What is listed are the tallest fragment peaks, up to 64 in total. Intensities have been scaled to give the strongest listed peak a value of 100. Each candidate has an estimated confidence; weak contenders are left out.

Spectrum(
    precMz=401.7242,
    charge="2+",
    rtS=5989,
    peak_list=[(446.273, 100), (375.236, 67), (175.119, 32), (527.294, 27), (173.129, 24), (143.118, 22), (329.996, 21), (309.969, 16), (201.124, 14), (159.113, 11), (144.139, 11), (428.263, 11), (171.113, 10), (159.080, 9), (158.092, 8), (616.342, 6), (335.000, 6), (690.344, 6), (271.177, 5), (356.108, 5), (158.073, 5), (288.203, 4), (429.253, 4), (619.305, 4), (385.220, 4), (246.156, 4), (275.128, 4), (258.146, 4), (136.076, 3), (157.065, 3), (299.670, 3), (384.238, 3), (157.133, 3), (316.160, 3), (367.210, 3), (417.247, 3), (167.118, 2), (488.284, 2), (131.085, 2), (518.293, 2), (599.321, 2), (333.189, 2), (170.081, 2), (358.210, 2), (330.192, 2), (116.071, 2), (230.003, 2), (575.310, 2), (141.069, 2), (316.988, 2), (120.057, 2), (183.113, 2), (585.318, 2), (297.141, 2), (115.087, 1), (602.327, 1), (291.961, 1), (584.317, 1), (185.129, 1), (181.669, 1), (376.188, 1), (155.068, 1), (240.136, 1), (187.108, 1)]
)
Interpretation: TVGGAELR [0.98]
Mods: none; Chemical formula: C33H59N11O12; Precursor error: -0.8 ppm; Intensity explained: 25%; Cleavages seen: 6 of 7; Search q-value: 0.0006; Residues whose order the peaks leave open: T1-V2
Assigned peaks: y1+ at 175.119; y2+ at 288.203; y3+ at 417.247; y4+ at 488.284; y6+ at 602.327; b2+ at 201.124; b3+ at 258.146; y1-NH3+ at 158.092; y2-NH3+ at 271.177; y5-H2O+ at 527.294; y6-H2O+ at 584.317; b2-H2O+ at 183.113; b3-H2O+ at 240.136; a2+ at 173.129

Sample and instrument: Derived from Mycobacterium tuberculosis H37Rv. Digestion protease: trypsin. What were the spectra measured on? Orbitrap Eclipse.